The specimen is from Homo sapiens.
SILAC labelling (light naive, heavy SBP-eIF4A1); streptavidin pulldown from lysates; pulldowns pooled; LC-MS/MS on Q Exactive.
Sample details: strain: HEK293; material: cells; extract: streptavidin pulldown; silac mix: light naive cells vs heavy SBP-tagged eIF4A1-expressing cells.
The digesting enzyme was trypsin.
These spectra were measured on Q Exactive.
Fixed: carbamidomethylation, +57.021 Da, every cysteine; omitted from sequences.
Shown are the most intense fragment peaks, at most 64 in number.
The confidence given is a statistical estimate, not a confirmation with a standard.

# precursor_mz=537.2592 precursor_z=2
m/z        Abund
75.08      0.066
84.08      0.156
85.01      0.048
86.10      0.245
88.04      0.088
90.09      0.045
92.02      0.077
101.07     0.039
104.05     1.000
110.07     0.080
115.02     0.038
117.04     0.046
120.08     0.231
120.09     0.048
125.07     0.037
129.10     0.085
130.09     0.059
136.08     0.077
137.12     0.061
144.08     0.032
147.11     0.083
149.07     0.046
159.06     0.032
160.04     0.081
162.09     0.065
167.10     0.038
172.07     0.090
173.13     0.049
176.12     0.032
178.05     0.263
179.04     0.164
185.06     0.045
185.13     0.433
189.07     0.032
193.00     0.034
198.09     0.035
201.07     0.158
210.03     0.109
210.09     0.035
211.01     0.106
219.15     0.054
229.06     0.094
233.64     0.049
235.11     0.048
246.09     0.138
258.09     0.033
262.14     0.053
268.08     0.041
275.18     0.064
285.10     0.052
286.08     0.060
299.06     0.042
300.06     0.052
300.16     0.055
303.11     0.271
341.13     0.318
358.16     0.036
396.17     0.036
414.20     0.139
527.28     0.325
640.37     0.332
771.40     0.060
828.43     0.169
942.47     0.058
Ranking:
  MNGMLLNDR(+10.01) - 0.99
Modifications: a heavy SILAC label on R9
Chemical formula: C36[13C]6H74N10[15N]4O14S2
Calculated mass: 1072.5033 Da
Precursor error: +0.5 ppm
Share of listed intensity explained: 52%
Precursor neutral mass: 1072.504 Da
Order not shown by the fragments: none
Fragment annotation:
imm. L/I: 86.10
imm. D: 88.04
imm. M: 104.05
internal NG-CO: 144.08
internal NG: 172.07
y1: 185.13
internal GM: 189.07
b2-NH3: 229.06
b2: 246.09
b3-H2O: 285.10
b3-NH3: 286.08
y2: 300.16
b3: 303.11
y3: 414.20
y4: 527.28
y5: 640.37
y6: 771.40
y7: 828.43
y8: 942.47